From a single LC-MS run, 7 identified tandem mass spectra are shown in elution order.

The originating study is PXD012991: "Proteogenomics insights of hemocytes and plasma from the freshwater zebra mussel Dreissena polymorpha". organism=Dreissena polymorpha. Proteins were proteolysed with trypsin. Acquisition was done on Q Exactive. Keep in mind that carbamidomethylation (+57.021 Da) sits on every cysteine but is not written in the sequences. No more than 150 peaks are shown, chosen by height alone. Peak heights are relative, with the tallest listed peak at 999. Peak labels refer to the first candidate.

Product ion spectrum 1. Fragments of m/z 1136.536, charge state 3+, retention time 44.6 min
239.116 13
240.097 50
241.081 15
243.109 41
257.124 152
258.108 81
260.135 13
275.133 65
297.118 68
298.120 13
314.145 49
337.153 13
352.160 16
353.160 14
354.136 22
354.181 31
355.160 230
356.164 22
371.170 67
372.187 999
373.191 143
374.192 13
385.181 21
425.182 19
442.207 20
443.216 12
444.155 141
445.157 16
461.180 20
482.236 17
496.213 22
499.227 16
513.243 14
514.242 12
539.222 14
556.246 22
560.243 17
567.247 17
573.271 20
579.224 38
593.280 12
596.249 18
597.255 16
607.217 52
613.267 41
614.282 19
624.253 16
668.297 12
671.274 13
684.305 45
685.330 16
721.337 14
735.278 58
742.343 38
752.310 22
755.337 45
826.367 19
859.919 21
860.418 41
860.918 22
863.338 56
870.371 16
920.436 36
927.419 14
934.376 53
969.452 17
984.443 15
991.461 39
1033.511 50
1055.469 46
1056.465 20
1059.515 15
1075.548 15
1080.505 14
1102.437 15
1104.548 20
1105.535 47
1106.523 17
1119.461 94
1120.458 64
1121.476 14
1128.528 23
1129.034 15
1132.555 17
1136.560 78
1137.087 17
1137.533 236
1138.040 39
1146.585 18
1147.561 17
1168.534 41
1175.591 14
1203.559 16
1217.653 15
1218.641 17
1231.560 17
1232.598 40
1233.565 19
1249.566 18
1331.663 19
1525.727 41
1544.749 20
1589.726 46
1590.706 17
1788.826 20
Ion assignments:
- y2, 275.133
- y3, 372.187
- y6, 614.282
- y7, 742.343
- y9, 927.419
- y10, 984.443
- y11, 1055.469
- b2, 257.124
- b3, 314.145
- b4, 461.180
- b5, 624.253
- b6, 752.310
- b11, 1249.566
- y2-NH3, 258.108
- y3-NH3, 355.160
- y4-H2O, 482.236
- b2-H2O, 239.116
- b2-NH3, 240.097
- b3-NH3, 297.118
- b4-NH3, 444.155
- b5-CH4SO, 560.243
- b5-NH3, 607.217
- b6-NH3, 735.278
- b7-NH3, 863.338
- b8-NH3, 934.376
- b10-NH3, 1119.461
- b11-H2O, 1231.560
- b17-NH3++, 969.452
- b20-H2O++, 1132.555
- b21-NH3++, 1168.534
- b22-H2O++, 1203.559
- a5, 596.249
- internal GGQ, 243.109
- internal QQQ, 385.181
- internal QQQQ, 513.243
- b3-NH3 isotope, 298.120
- y3-NH3 isotope, 356.164
- y3 isotope, 373.191
- y3 2nd isotope, 374.192
- b4-NH3 isotope, 445.157
- y11 isotope, 1056.465
- b10-NH3 isotope, 1120.458
Best match: QQGM(ox)YQQANAILAQHQQQQAAAGGQQGGQPQQ, strong
Calculated mass: 3406.5821 Da

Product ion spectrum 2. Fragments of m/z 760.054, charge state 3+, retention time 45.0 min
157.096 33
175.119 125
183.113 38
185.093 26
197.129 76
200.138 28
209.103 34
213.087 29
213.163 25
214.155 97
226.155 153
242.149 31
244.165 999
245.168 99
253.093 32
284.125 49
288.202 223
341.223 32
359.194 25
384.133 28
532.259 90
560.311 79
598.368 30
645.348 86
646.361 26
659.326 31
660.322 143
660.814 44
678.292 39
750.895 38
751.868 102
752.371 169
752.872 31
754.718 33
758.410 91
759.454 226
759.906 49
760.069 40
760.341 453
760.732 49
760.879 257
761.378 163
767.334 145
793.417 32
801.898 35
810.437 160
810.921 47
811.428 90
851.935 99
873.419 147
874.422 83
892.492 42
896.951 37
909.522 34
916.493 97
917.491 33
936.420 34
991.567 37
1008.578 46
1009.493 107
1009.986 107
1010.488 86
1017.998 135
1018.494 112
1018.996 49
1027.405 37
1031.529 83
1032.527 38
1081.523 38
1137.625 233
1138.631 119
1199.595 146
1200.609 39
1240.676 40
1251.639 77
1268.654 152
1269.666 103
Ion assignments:
- y2, 244.165
- y3, 359.194
- y6, 659.326
- y7, 758.410
- y8, 873.419
- b2, 242.149
- b3, 341.223
- b5, 598.368
- b7, 810.437
- b8, 909.522
- b9, 1008.578
- b10, 1137.625
- b11, 1268.654
- b18++, 1017.998
- y2-H2O, 226.155
- b7-NH3, 793.417
- b8-NH3, 892.492
- b9-NH3, 991.567
- b10-H2O++, 560.311
- b11-NH3, 1251.639
- b13-H2O++, 751.868
- b13-NH3++, 752.371
- b14-NH3++, 801.898
- b15-H2O++, 851.935
- b18-NH3++, 1009.493
- a2, 214.155
- a11, 1240.676
- internal PD-CO, 185.093
- internal PD, 213.087
- internal HD, 253.093
- internal MHD, 384.133
- y2 isotope, 245.168
- b13-NH3++ isotope, 752.872
- y8 isotope, 874.422
- b18-NH3++ isotope, 1009.986
- b18-NH3++ 2nd isotope, 1010.488
- b18++ isotope, 1018.494
- b18++ 2nd isotope, 1018.996
- b10 isotope, 1138.631
- b11 isotope, 1269.666
Best match: QLVTRPDVVEMHDVTAQDPK, very strong
Calculated mass: 2277.1423 Da

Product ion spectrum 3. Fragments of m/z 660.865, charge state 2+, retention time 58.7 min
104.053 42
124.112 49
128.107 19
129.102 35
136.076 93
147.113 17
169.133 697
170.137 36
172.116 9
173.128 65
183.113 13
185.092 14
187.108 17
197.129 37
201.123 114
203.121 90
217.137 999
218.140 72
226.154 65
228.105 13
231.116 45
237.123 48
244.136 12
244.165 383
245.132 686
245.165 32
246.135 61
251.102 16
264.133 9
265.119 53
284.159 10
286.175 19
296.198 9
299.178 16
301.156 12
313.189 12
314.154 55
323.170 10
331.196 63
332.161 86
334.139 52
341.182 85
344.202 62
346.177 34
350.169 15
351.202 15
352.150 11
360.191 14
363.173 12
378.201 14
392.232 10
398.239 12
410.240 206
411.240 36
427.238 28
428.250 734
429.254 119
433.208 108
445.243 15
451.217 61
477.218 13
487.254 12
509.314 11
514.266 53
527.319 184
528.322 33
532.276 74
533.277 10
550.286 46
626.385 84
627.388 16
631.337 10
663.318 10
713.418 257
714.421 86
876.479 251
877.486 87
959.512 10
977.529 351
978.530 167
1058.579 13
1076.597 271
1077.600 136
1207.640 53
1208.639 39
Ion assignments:
- y1, 147.113
- y2, 244.165
- y3, 331.196
- y4, 428.250
- y5, 527.319
- y6, 626.385
- y7, 713.418
- y8, 876.479
- y9, 977.529
- y10, 1076.597
- y11, 1207.640
- b2, 245.132
- b3, 344.202
- b4, 445.243
- y1-H2O, 129.102
- y2-H2O, 226.154
- y3-H2O, 313.189
- y4-H2O, 410.240
- y5-H2O, 509.314
- y9-H2O, 959.512
- y10-H2O, 1058.579
- b4-H2O, 427.238
- a2, 217.137
- internal VP-CO, 169.133
- internal VT-CO, 173.128
- internal VT-H2O, 183.113
- internal PS, 185.092
- internal SV, 187.108
- internal VP, 197.129
- internal VT, 201.123
- internal MV-CO, 203.121
- internal MV, 231.116
- internal TY-CO, 237.123
- internal YS, 251.102
- internal TY, 265.119
- internal VPS, 284.159
- internal SVV, 286.175
- internal VVP, 296.198
- internal MVT-H2O, 314.154
- internal MVT, 332.161
- internal TYS-H2O, 334.139
- internal YSV, 350.169
- internal TYS, 352.150
- internal VTYS, 451.217
- imm. M, 104.053
- imm. Y, 136.076
- internal VP-CO isotope, 170.137
- a2 isotope, 218.140
- b2 isotope, 246.135
- y4-H2O isotope, 411.240
- y4 isotope, 429.254
- y5 isotope, 528.322
- y6 isotope, 627.388
- y7 isotope, 714.421
- y8 isotope, 877.486
- y9 isotope, 978.530
- y10 isotope, 1077.600
- y11 isotope, 1208.639
Best match: IMVTYSVVPSPK, very strong
Calculated mass: 1319.7159 Da

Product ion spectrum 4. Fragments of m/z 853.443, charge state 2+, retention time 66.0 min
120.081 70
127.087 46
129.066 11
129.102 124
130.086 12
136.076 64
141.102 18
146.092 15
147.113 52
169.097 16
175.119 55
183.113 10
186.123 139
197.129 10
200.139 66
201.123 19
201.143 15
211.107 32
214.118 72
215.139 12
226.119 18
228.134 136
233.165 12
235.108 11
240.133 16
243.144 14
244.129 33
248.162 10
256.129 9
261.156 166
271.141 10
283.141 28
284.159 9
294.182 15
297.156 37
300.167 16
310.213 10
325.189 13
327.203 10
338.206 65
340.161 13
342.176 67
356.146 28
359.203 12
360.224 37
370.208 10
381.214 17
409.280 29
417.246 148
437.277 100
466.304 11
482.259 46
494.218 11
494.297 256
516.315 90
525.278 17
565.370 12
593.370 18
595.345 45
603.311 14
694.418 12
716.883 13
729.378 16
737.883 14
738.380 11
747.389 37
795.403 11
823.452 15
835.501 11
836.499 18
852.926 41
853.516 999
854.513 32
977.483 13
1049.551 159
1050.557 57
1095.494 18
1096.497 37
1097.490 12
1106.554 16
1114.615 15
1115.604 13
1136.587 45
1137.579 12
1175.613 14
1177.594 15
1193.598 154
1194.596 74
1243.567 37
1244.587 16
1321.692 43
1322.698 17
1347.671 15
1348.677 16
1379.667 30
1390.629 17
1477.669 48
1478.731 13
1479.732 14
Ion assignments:
- y1, 147.113
- y2, 248.162
- y7, 747.389
- y9, 977.483
- y10, 1106.554
- y11, 1177.594
- y13, 1379.667
- y14, 1478.731
- b2, 228.134
- b3, 327.203
- b7, 729.378
- y1-H2O, 129.102
- y1-NH3, 130.086
- y15-NH3++, 795.403
- b2-NH3, 211.107
- a2, 200.139
- a2 isotope, 201.143
- y14 isotope, 1479.732
Best match: VQVTTAEMVGEVVDTK, strong
Calculated mass: 1704.8604 Da

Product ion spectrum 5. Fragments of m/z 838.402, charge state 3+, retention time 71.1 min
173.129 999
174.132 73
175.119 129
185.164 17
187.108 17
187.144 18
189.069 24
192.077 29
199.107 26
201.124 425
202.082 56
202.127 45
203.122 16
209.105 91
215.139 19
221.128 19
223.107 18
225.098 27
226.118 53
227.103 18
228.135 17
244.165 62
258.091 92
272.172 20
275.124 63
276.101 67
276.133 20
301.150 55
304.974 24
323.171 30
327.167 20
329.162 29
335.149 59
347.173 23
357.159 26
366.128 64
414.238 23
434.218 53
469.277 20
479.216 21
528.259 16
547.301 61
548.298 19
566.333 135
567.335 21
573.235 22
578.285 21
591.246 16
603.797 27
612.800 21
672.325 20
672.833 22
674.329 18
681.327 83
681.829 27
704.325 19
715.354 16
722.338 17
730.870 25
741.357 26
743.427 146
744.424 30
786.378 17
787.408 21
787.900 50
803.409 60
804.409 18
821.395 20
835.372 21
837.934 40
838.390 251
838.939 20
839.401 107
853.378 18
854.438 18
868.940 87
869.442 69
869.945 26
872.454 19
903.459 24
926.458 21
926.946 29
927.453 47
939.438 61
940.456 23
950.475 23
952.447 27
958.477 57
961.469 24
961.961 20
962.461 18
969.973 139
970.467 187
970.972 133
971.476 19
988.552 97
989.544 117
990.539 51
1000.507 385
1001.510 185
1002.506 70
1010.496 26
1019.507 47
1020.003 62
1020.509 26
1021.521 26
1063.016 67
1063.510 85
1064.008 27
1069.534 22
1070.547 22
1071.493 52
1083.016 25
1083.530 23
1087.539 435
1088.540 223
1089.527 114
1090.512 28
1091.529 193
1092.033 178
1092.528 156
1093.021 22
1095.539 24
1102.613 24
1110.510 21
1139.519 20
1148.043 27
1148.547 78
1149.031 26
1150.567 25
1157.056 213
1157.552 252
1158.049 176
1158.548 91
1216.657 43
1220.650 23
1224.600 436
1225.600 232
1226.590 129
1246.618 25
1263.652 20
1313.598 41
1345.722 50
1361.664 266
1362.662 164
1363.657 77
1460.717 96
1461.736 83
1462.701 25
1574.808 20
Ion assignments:
- y1, 175.119
- y2, 335.149
- y3, 434.218
- y4, 547.301
- y6, 743.427
- y7, 903.459
- y8, 1000.507
- y9, 1087.539
- y10, 1224.600
- y10++, 612.800
- y11, 1361.664
- y11++, 681.327
- y12, 1460.717
- y12++, 730.870
- y13++, 787.408
- y14++, 868.940
- y15++, 926.458
- y16++, 969.973
- y17++, 1019.507
- y18++, 1063.016
- y19++, 1091.529
- y20++, 1157.056
- b2, 201.124
- y9-H2O, 1069.534
- y10-H2O++, 603.797
- y11-H2O++, 672.325
- y16-NH3++, 961.469
- y17-H2O++, 1010.496
- y19-NH3++, 1083.016
- y20-H2O++, 1148.043
- y20-NH3++, 1148.547
- a2, 173.129
- internal SV, 187.108
- internal MG, 189.069
- internal HS, 225.098
- internal PC, 258.091
- internal HH, 275.124
- internal MGS, 276.101
- internal CPV, 357.159
- internal SDY, 366.128
- internal SDYI, 479.216
- a2 isotope, 174.132
- b2 isotope, 202.127
- y11++ isotope, 681.829
- y6 isotope, 744.424
- y14++ isotope, 869.442
- y14++ 2nd isotope, 869.945
- y16++ isotope, 970.467
- y16++ 2nd isotope, 970.972
- y16++ 3rd isotope, 971.476
- y8 isotope, 1001.510
- y8 2nd isotope, 1002.506
- y17++ isotope, 1020.003
- y17++ 2nd isotope, 1020.509
- y18++ isotope, 1063.510
- y18++ 2nd isotope, 1064.008
- y9-H2O isotope, 1070.547
- y9 isotope, 1088.540
- y19++ isotope, 1092.033
- y19++ 2nd isotope, 1092.528
- y19++ 3rd isotope, 1093.021
- y20++ isotope, 1157.552
- y20++ 2nd isotope, 1158.049
- y20++ 3rd isotope, 1158.548
- y10 isotope, 1225.600
- y11 isotope, 1362.662
- y11 2nd isotope, 1363.657
Best match: TVMGSVSDYIVHHSPCPVLVCR, strong
Calculated mass: 2512.2025 Da

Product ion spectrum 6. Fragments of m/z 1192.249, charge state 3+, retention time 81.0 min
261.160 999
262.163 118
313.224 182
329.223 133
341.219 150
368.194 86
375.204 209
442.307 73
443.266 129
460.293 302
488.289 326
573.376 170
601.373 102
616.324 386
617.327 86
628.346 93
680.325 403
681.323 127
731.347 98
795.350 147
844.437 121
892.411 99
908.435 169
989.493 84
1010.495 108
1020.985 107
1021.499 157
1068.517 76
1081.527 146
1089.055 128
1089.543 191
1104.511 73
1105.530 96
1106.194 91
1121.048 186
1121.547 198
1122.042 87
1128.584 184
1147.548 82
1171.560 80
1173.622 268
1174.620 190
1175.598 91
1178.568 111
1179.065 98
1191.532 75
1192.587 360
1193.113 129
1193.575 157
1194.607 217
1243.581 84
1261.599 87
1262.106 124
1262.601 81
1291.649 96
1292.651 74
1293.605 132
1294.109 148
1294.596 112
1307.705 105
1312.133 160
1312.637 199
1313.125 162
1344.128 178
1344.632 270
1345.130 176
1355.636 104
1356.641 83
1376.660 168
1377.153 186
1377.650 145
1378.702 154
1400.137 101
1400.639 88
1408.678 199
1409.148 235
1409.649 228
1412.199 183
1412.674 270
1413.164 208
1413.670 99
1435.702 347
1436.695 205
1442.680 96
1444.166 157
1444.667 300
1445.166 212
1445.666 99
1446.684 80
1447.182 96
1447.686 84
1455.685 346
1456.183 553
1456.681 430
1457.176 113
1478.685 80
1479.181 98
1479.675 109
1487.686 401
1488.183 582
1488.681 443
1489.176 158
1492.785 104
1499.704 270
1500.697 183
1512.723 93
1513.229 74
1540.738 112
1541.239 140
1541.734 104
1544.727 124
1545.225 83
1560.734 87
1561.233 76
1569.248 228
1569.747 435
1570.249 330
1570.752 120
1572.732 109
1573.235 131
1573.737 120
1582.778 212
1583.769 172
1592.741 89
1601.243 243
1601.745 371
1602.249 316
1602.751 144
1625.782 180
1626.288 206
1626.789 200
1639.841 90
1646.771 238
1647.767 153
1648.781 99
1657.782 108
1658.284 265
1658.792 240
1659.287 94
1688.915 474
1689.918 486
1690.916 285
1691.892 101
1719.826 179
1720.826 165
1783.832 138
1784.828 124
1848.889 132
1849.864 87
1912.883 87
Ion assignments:
- y5, 680.325
- y6, 795.350
- y7, 908.435
- y11, 1355.636
- y12, 1442.680
- y13, 1499.704
- y14, 1646.771
- y15, 1783.832
- y15++, 892.411
- y16, 1912.883
- y17++, 1020.985
- y19++, 1121.048
- y20++, 1178.568
- y22++, 1293.605
- y23++, 1344.128
- y25++, 1444.166
- y26++, 1487.686
- y28++, 1572.732
- y29++, 1601.243
- y30++, 1657.782
- y30+++, 1105.530
- b2, 261.160
- b5, 488.289
- b6, 601.373
- y5-CH4SO, 616.324
- y6-CH4SO, 731.347
- y7-CH4SO, 844.437
- y10-CH4SO, 1128.584
- y11-CH4SO, 1291.649
- y13-CH4SO, 1435.702
- y14-CH4SO, 1582.778
- y15-CH4SO, 1719.826
- y18-H2O++, 1068.517
- y22-CH4SO++, 1261.599
- y23-CH4SO++, 1312.133
- y26-CH4SO++, 1455.685
- y26-H2O++, 1478.685
- y28-CH4SO++, 1540.738
- y29-NH3++, 1592.741
- y30-CH4SO++, 1625.782
- b29-NH3++, 1569.248
- a5, 460.293
- a6, 573.376
- internal NII, 341.219
- internal FLGG, 375.204
- b2 isotope, 262.163
- y5-CH4SO isotope, 617.327
- y5 isotope, 681.323
- y19++ isotope, 1121.547
- y19++ 2nd isotope, 1122.042
- y20++ isotope, 1179.065
- y22-CH4SO++ isotope, 1262.106
- y22-CH4SO++ 2nd isotope, 1262.601
- y11-CH4SO isotope, 1292.651
- y22++ isotope, 1294.109
- y23-CH4SO++ isotope, 1312.637
- y23++ isotope, 1344.632
- y23++ 2nd isotope, 1345.130
- y11 isotope, 1356.641
- y13-CH4SO isotope, 1436.695
- y25++ isotope, 1444.667
- y25++ 2nd isotope, 1445.166
- y25++ 3rd isotope, 1445.666
- y26-CH4SO++ isotope, 1456.183
- y26-CH4SO++ 2nd isotope, 1456.681
- y26-CH4SO++ 3rd isotope, 1457.176
- y26-H2O++ isotope, 1479.181
- y26-H2O++ 2nd isotope, 1479.675
- y26++ isotope, 1488.183
- y26++ 2nd isotope, 1488.681
- y26++ 3rd isotope, 1489.176
- y13 isotope, 1500.697
- y28-CH4SO++ isotope, 1541.239
- y28-CH4SO++ 2nd isotope, 1541.734
- b29-NH3++ isotope, 1569.747
- b29-NH3++ 2nd isotope, 1570.249
- b29-NH3++ 3rd isotope, 1570.752
- y28++ isotope, 1573.235
- y28++ 2nd isotope, 1573.737
- y14-CH4SO isotope, 1583.769
- y29++ isotope, 1601.745
- y29++ 2nd isotope, 1602.249
- y29++ 3rd isotope, 1602.751
- y30-CH4SO++ isotope, 1626.288
- y30-CH4SO++ 2nd isotope, 1626.789
- y14 isotope, 1647.767
- y14 2nd isotope, 1648.781
- y30++ isotope, 1658.284
- y30++ 2nd isotope, 1658.792
- y30++ 3rd isotope, 1659.287
- y15-CH4SO isotope, 1720.826
- y15 isotope, 1784.828
Best match: IFLGGLSAETTEDSIKEHFGSYGNIIDCVVM(ox)R, very strong
Calculated mass: 3573.7120 Da

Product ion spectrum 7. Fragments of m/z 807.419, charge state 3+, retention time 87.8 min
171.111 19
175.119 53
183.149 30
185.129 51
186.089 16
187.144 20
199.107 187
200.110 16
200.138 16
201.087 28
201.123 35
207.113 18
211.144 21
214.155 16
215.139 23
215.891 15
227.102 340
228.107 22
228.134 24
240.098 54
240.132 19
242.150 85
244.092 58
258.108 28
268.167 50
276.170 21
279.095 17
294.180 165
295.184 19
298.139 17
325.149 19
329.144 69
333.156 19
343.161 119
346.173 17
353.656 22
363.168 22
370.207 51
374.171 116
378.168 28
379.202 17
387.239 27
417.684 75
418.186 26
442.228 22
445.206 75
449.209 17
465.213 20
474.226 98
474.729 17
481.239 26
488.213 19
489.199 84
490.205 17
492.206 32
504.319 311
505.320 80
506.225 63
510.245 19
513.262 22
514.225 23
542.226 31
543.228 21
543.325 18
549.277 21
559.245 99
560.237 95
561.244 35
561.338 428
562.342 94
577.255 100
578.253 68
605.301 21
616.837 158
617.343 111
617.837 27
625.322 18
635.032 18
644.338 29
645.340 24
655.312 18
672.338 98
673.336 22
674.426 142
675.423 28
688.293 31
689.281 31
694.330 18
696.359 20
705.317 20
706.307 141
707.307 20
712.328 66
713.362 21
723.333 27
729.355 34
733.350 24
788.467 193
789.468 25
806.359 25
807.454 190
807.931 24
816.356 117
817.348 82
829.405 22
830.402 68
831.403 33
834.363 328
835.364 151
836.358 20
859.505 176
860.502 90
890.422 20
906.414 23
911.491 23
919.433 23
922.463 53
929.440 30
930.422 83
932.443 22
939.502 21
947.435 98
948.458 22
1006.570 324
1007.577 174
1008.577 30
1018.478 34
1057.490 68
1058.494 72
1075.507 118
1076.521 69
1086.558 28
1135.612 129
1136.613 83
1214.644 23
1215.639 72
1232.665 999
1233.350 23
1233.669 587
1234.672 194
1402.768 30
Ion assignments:
- y2, 294.180
- y4, 504.319
- y5, 561.338
- y6, 674.426
- y7, 788.467
- y8, 859.505
- y9, 1006.570
- y10, 1135.612
- y11, 1232.665
- y11++, 616.837
- y13, 1402.768
- b2, 244.092
- b3, 343.161
- b4, 506.225
- b5, 577.255
- b6, 706.307
- b7, 834.363
- b8, 947.435
- b9, 1018.478
- b10, 1075.507
- y2-H2O, 276.170
- y11-H2O, 1214.644
- y11-NH3, 1215.639
- b3-H2O, 325.149
- b4-H2O, 488.213
- b4-NH3, 489.199
- b5-H2O, 559.245
- b5-NH3, 560.237
- b6-H2O, 688.293
- b6-NH3, 689.281
- b7-H2O, 816.356
- b8-H2O, 929.440
- b8-NH3, 930.422
- b10-H2O, 1057.490
- internal GI, 171.111
- internal IP-CO, 183.149
- internal LA, 185.129
- internal AN, 186.089
- internal PE-CO, 199.107
- internal NL-CO, 200.138
- internal AE, 201.087
- internal IP, 211.144
- internal QL-CO, 214.155
- internal PE, 227.102
- internal NL, 228.134
- internal EQ-H2O, 240.098
- internal QL, 242.150
- internal EQ, 258.108
- internal GIP, 268.167
- internal AEQ, 329.144
- internal FAN, 333.156
- internal QLAG, 370.207
- internal PEF, 374.171
- internal DVY, 378.168
- internal AEQL, 442.228
- internal PEFA, 445.206
- internal YAEQ, 492.206
- internal PEFANL, 672.338
- internal PE-CO isotope, 200.110
- internal PE isotope, 228.107
- y2 isotope, 295.184
- b4-NH3 isotope, 490.205
- y4 isotope, 505.320
- b5-NH3 isotope, 561.244
- y5 isotope, 562.342
- b5 isotope, 578.253
- y11++ isotope, 617.343
- internal PEFANL isotope, 673.336
- y6 isotope, 675.423
- b6 isotope, 707.307
- y7 isotope, 789.468
- b7 isotope, 835.364
- y8 isotope, 860.502
- y9 isotope, 1007.577
- y9 2nd isotope, 1008.577
- b10-H2O isotope, 1058.494
- y10 isotope, 1136.613
- y11 isotope, 1233.669
- y11 2nd isotope, 1234.672
Best match: QDVYAEQLAGIPEFANLGPLFK, very strong
Calculated mass: 2419.2424 Da